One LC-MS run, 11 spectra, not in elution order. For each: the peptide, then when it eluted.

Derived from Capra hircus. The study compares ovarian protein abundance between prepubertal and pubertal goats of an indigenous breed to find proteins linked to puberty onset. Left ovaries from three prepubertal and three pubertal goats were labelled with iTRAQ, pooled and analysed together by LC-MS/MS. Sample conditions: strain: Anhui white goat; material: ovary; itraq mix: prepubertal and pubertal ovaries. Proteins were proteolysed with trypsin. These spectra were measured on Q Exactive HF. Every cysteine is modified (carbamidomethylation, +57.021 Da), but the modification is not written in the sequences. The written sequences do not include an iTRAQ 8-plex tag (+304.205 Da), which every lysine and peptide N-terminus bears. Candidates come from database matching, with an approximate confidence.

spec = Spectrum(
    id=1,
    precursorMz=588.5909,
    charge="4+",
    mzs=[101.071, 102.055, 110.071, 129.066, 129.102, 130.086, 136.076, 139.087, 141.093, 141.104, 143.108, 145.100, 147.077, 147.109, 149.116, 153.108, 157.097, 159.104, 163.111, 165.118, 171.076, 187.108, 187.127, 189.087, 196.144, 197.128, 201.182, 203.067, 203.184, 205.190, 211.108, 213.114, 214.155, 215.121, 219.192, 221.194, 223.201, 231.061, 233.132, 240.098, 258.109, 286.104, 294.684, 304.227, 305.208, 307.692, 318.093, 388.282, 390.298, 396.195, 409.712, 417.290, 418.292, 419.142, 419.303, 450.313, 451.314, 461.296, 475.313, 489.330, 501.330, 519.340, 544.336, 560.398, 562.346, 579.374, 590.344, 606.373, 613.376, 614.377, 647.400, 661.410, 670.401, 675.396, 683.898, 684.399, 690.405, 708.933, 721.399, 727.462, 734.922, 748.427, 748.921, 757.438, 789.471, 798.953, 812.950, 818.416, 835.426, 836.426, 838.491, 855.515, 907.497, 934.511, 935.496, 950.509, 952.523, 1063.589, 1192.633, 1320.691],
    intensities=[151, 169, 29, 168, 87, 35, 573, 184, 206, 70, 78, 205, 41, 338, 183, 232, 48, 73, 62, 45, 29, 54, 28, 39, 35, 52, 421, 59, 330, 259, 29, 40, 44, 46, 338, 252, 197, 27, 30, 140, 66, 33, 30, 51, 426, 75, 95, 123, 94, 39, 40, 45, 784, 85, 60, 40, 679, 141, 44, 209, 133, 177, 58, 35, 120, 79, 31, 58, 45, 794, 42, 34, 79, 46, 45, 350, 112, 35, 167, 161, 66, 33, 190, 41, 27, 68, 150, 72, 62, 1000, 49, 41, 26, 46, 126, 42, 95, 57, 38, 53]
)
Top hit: LTSDDVKEQIYK
Confidence in the match: 99%
Peak labels: 101.07: Q immonium, 102.06: E immonium, 136.08: Y immonium, 171.08: TS-H2O internal, 189.09: TS internal, 203.07: SD internal, 231.06: DD internal, 305.21: whole tag, 307.69: y2^2, 318.09: SDD internal, 390.30: a1, 418.29: b1, 451.31: y1, 501.33: b2-H2O, 519.34: b2, 544.34: KE-H2O internal, 562.35: KE internal, 606.37: b3, 614.38: y2, 647.40: DVK internal, 661.41: VKE internal, 675.40: b7-H2O^2, 684.40: b7^2, 690.41: KEQ internal, 708.93: y6^2, 721.40: b4, 727.46: y3, 748.92: b8^2, 789.47: VKEQ internal, 812.95: b9^2, 818.42: b5-H2O, 836.43: b5, 838.49: y4-NH3, 855.52: y4, 907.50: a6, 935.50: b6
Eluted at 37.1 min

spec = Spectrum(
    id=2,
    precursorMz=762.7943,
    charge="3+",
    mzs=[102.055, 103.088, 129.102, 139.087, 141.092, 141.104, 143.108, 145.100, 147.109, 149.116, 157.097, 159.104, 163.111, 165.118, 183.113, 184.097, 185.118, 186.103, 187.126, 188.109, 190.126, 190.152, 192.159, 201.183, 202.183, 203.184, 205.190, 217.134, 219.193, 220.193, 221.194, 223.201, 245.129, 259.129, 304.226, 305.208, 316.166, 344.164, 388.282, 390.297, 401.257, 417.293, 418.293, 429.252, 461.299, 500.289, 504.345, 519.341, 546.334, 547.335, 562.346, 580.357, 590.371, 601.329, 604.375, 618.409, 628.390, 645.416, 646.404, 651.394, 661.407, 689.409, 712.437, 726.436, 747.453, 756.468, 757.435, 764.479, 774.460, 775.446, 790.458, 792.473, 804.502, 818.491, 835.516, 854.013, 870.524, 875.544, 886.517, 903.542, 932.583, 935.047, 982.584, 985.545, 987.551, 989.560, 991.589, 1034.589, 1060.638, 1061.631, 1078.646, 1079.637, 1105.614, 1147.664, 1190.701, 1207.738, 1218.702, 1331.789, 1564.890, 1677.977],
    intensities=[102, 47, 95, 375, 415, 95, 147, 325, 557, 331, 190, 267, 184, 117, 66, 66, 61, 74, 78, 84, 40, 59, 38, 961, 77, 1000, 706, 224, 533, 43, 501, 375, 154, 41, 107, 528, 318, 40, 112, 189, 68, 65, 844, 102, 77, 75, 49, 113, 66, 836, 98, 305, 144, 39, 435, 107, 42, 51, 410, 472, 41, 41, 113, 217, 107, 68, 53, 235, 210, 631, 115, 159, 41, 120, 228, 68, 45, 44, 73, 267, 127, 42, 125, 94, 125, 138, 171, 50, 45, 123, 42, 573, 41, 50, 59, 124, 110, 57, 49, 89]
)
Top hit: IEVEKPFAIAKE
Confidence in the match: 99%
Peak labels: 102.06: E immonium, 305.21: whole tag, 316.17: PFA internal, 390.30: a1, 418.29: b1, 519.34: a2, 547.34: b2, 562.35: y2-H2O, 580.36: y2, 604.38: b5^2, 618.41: a3, 628.39: b3-H2O, 646.40: b3, 651.39: y3, 726.44: b7^2, 747.45: y4-NH3, 756.47: y8^2, 757.44: b4-H2O, 764.48: y4, 775.45: b4, 790.46: EVEK internal, 818.49: b9^2, 835.52: y5, 854.01: b10^2, 870.52: y10^2, 932.58: PFAIAK internal, 935.05: y11^2, 982.58: y6, 1061.63: y7-H2O, 1079.64: y7, 1207.74: b5
Eluted at 43.1 min

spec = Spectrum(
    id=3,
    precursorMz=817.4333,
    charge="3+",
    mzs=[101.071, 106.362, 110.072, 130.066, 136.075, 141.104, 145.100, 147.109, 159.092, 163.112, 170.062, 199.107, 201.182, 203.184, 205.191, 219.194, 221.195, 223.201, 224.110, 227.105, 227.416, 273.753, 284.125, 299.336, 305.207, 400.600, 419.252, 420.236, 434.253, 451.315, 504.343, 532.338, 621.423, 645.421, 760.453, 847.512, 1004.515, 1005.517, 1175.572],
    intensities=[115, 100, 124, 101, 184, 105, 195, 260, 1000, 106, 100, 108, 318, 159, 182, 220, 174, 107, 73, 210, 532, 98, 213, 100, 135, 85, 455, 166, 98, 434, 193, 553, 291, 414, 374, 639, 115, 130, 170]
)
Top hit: NLIDEDGNNQWPEGLK
Confidence in the match: 99%
Peak labels: 101.07: Q immonium, 159.09: W immonium, 284.13: PEG internal, 419.25: b1, 451.32: y1, 504.34: a2, 532.34: b2, 621.42: y3, 645.42: b3, 760.45: b4, 847.51: y5, 1004.52: b6, 1005.52: b6 iso1, 1175.57: b8
Eluted at 44.7 min

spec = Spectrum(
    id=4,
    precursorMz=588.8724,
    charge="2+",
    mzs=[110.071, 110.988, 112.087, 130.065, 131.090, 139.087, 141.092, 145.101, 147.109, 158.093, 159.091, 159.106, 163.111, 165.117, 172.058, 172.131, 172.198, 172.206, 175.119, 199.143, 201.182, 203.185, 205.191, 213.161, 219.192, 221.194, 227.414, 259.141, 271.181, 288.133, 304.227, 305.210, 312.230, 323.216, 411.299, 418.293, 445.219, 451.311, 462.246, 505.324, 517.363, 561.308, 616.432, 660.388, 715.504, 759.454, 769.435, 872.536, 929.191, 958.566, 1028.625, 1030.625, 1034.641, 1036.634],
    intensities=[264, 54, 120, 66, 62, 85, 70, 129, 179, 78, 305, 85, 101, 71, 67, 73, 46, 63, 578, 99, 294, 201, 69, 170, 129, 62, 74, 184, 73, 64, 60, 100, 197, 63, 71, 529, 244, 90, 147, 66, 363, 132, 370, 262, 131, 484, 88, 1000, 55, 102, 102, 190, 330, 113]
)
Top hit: LVVVWTR
Confidence in the match: 95%
Peak labels: 112.09: R-NH3 immonium, 158.09: y1-NH3, 159.09: W immonium, 175.12: y1, 199.14: VV internal, 259.14: y2-NH3, 288.13: WT internal, 305.21: whole tag, 418.29: b1, 445.22: y3-NH3, 462.25: y3, 517.36: b2, 561.31: y4, 616.43: b3, 660.39: y5, 715.50: b4, 759.45: y6
Eluted at 49.0 min

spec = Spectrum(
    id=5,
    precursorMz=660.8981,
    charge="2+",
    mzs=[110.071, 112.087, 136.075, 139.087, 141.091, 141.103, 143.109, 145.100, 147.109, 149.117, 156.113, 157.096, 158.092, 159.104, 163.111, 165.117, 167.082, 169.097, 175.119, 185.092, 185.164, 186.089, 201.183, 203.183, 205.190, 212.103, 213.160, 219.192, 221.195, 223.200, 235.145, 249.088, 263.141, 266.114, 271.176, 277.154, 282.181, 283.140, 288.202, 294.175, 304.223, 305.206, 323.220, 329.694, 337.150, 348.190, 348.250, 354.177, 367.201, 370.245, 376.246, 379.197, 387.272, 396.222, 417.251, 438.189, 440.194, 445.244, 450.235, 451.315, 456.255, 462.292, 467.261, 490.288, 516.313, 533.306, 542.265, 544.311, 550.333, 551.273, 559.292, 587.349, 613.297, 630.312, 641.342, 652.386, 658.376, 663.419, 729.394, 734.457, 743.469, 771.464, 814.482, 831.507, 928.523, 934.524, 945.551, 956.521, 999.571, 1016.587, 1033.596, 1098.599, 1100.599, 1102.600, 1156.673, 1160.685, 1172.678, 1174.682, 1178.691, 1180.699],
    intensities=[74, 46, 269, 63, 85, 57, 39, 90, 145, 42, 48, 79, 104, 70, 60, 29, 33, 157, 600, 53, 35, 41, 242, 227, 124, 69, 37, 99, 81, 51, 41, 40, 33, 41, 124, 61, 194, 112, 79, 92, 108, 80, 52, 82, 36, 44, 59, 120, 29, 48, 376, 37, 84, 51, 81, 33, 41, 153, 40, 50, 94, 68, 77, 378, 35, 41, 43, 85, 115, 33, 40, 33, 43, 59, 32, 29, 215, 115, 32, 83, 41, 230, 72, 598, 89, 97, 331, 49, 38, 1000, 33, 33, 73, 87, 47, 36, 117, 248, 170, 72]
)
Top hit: ANPALYVLR
Confidence in the match: 99%
Peak labels: 112.09: R-NH3 immonium, 136.08: Y immonium, 141.10: PA-CO internal, 158.09: y1-NH3, 169.10: PA internal, 175.12: y1, 185.16: VL-CO internal, 212.10: NP internal, 213.16: VL internal, 235.15: YV-CO internal, 263.14: YV internal, 271.18: y2-NH3, 277.15: LY internal, 282.18: PAL internal, 283.14: NPA internal, 288.20: y2, 348.19: ALY internal, 348.25: a1, 370.25: y3-NH3, 376.25: b1, 387.27: y3, 396.22: NPAL internal, 445.24: PALY internal, 462.29: a2, 490.29: b2, 533.31: y4-NH3, 544.31: PALYV internal, 550.33: y4, 587.35: b3, 652.39: parent-NH3^2, 658.38: b4, 663.42: y5, 734.46: y6, 743.47: a5, 771.46: b5, 814.48: y7-NH3, 831.51: y7, 928.52: y8-NH3, 934.52: b6, 945.55: y8, 1016.59: b7-NH3, 1033.60: b7
Eluted at 44.6 min

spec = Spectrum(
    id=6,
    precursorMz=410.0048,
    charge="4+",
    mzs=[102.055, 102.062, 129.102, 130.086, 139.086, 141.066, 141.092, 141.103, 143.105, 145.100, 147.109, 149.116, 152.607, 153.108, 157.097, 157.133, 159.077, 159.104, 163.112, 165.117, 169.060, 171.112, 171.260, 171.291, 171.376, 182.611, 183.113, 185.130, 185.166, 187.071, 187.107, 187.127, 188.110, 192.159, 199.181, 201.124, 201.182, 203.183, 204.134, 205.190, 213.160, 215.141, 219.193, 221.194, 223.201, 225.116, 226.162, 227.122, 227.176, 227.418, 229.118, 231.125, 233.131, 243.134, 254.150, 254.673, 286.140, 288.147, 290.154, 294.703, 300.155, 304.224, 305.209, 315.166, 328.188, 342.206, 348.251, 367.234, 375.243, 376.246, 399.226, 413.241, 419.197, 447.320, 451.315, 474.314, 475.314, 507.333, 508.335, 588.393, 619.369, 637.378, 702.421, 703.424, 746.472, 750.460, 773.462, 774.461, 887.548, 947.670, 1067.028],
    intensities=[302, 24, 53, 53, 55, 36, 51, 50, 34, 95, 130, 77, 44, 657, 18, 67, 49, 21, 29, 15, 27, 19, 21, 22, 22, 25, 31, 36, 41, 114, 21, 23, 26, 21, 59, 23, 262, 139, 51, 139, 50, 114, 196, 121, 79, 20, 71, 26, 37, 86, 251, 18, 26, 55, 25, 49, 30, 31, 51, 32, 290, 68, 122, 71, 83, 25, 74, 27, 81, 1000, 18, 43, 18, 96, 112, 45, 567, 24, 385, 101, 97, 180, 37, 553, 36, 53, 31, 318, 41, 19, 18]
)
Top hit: AVLDALLEGK
Confidence in the match: 99%
Peak labels: 102.06: E immonium, 159.08: DA-CO internal, 187.07: DA internal, 199.18: LL-CO internal, 201.12: LD-CO internal, 213.16: VL internal, 226.16: y1^2, 227.18: LL internal, 229.12: LD internal, 243.13: LE internal, 254.67: y2^2, 300.16: LDA internal, 305.21: whole tag, 348.25: a1, 376.25: b1, 447.32: a2, 451.32: y1, 475.31: b2, 508.34: y2, 588.39: b3, 619.37: y3-H2O, 637.38: y3, 703.42: b4, 750.46: y4, 774.46: b5, 887.55: b6
Eluted at 55.5 min

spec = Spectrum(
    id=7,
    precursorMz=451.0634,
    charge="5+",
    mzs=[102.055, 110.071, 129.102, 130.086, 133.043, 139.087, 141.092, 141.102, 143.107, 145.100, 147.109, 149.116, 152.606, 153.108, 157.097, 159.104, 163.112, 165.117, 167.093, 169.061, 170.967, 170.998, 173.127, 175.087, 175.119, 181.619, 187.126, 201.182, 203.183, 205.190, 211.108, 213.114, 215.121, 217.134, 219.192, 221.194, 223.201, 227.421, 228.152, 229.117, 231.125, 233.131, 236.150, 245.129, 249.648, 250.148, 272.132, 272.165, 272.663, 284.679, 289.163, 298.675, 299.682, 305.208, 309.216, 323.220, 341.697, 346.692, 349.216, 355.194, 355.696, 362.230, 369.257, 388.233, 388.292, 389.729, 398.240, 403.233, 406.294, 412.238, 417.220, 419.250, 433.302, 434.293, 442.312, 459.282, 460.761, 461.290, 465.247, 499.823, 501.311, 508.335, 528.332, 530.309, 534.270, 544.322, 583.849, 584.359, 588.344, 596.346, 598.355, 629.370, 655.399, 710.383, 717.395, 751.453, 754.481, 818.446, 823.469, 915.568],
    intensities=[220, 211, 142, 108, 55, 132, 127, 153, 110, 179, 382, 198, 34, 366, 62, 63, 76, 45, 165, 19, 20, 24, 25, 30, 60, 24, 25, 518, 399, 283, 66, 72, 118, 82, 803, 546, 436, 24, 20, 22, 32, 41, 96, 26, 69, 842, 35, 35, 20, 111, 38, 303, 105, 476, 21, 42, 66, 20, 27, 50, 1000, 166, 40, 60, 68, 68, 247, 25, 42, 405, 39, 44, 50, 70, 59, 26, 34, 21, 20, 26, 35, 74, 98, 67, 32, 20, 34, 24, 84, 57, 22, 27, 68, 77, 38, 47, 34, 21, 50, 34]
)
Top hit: GPHNIPFEGDKK
Confidence in the match: 99%
Peak labels: 102.06: E immonium, 110.07: H immonium, 298.68: b3^2, 305.21: whole tag, 346.69: b4-H2O^2, 355.70: b4^2, 362.23: b1, 403.23: b5-H2O^2, 412.24: b5^2, 433.30: y1-H2O, 434.29: y1-NH3, 442.31: y2^2, 459.28: b2, 460.76: b6^2, 499.82: y3^2, 528.33: y4^2, 583.85: y5-H2O^2, 596.35: b3, 710.38: b4, 823.47: b5
Eluted at 28.7 min

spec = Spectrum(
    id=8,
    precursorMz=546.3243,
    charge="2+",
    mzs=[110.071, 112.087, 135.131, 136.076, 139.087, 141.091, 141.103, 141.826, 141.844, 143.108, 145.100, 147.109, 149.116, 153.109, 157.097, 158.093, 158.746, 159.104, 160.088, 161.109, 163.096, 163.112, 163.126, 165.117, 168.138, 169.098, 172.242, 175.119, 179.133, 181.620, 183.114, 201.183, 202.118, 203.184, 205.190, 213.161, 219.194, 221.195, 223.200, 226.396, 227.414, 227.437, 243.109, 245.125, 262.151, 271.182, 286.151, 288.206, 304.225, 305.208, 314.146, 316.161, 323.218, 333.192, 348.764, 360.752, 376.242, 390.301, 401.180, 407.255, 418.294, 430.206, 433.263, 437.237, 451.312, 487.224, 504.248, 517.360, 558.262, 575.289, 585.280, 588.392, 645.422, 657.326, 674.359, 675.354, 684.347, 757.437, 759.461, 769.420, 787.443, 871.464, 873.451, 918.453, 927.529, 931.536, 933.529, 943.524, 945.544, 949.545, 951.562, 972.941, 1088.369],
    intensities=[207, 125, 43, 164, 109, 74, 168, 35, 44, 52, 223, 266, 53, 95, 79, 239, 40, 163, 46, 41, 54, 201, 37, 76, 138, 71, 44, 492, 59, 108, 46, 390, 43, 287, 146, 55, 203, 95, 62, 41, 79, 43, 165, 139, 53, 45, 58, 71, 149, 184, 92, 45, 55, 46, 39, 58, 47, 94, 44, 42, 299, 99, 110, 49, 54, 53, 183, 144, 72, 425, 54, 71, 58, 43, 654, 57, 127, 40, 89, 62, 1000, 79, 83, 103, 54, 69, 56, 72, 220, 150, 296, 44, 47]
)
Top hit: IVAGNASR
Confidence in the match: 99%
Peak labels: 112.09: R-NH3 immonium, 158.09: y1-NH3, 175.12: y1, 243.11: AGN internal, 245.13: y2-NH3, 262.15: y2, 314.15: AGNA internal, 316.16: y3-NH3, 333.19: y3, 390.30: a1, 418.29: b1, 430.21: y4-NH3, 487.22: y5-NH3, 504.25: y5, 517.36: b2, 558.26: y6-NH3, 575.29: y6, 588.39: b3, 645.42: b4, 657.33: y7-NH3, 674.36: y7, 759.46: b5
Eluted at 24.3 min

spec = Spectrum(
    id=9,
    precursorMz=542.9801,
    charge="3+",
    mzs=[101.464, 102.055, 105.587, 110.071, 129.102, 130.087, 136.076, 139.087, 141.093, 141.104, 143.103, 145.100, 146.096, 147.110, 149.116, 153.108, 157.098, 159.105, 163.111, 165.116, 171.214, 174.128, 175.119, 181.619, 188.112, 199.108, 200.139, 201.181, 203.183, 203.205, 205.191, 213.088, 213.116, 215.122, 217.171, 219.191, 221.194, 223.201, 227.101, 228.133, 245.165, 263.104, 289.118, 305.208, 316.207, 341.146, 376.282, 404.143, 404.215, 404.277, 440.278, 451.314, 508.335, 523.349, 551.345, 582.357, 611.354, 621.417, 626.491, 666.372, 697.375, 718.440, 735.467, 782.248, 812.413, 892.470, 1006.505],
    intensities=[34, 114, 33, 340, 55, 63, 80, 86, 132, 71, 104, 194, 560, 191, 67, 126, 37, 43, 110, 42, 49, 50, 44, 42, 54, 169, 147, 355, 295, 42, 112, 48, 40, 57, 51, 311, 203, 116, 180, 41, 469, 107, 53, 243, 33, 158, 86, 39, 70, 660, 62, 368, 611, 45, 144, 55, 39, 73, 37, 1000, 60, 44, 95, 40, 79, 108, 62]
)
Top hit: VFDPENLGK
Confidence in the match: 99%
Peak labels: 102.06: E immonium, 305.21: whole tag, 376.28: a1, 404.28: b1, 451.31: y1, 508.34: y2, 523.35: a2, 551.35: b2, 621.42: y3, 666.37: b3, 718.44: y4-NH3, 735.47: y4, 892.47: b5, 1006.51: b6
Eluted at 42.9 min

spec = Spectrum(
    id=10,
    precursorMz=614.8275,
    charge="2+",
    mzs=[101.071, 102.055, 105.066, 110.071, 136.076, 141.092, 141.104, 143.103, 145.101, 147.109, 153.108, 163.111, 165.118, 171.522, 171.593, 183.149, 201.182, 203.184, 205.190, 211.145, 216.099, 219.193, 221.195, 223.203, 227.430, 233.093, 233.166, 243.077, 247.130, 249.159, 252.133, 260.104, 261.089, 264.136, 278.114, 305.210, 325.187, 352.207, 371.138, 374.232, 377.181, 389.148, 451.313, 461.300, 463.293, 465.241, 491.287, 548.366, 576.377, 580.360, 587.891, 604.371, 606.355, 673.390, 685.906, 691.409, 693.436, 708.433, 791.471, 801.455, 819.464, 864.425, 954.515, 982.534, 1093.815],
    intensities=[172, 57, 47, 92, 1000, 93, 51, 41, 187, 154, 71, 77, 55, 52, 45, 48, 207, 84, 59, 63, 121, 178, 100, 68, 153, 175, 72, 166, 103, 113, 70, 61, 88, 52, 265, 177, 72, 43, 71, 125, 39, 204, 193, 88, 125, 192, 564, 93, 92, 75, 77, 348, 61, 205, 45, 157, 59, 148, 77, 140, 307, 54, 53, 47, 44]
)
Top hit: WLSQYID
Confidence in the match: 90%
Peak labels: 101.07: Q immonium, 136.08: Y immonium, 247.13: y2, 305.21: whole tag, 463.29: a1, 491.29: b1, 576.38: a2, 604.37: b2, 673.39: b3-H2O, 691.41: b3, 791.47: a4, 801.46: b4-H2O, 819.46: b4, 982.53: b5
Eluted at 56.4 min

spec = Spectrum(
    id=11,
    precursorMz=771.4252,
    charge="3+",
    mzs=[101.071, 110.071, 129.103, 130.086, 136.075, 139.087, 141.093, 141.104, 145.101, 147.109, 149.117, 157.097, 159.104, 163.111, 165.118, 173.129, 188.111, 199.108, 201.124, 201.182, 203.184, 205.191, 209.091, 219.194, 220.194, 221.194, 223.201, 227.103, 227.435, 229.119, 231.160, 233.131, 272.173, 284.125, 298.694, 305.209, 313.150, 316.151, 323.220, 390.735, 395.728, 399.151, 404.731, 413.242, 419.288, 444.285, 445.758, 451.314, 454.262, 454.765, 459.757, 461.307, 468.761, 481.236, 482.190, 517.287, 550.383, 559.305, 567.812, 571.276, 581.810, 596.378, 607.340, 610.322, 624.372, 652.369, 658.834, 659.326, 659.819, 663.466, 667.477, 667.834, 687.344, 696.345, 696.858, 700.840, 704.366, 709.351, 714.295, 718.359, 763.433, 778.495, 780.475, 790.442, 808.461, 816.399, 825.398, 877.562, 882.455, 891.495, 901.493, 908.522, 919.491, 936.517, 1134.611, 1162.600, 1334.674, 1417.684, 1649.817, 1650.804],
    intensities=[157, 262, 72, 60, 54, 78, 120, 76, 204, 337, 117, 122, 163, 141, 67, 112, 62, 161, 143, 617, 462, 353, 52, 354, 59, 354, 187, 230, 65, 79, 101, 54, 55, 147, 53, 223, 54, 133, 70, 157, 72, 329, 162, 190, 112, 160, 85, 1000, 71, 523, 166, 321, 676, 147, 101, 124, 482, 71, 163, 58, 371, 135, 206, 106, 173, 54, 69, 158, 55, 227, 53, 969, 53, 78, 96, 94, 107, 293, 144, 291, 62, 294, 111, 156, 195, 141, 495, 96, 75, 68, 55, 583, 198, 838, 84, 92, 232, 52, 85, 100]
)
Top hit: RYPSQPEGDTVDLVK
Confidence in the match: 99%
Peak labels: 101.07: Q immonium, 136.08: Y immonium, 173.13: TV-CO internal, 199.11: PE-CO internal, 201.12: TV internal, 209.09: PE-H2O internal, 227.10: PE internal, 229.12: DL internal, 231.16: b1^2, 284.13: PEG internal, 305.21: whole tag, 313.15: PSQ internal, 316.15: DTV internal, 395.73: b4-H2O^2, 399.15: PEGD internal, 404.73: b4^2, 451.31: y1, 459.76: b5-H2O^2, 461.31: b1, 468.76: b5^2, 517.29: b6^2, 550.38: y2, 581.81: b7^2, 596.38: a2, 607.34: b2-NH3, 610.32: b8^2, 624.37: b2, 658.83: b9-H2O^2, 659.33: b9-NH3^2, 663.47: y3, 667.83: b9^2, 709.35: b10-H2O^2, 718.36: b10^2, 778.50: y4, 790.44: b4-H2O, 808.46: b4, 816.40: b12-H2O^2, 825.40: b12^2, 877.56: y5, 908.52: a5, 919.49: b5-NH3, 936.52: b5, 1134.61: a7, 1162.60: b7, 1334.67: b9, 1417.68: b10-H2O, 1649.82: b12
Eluted at 34.4 min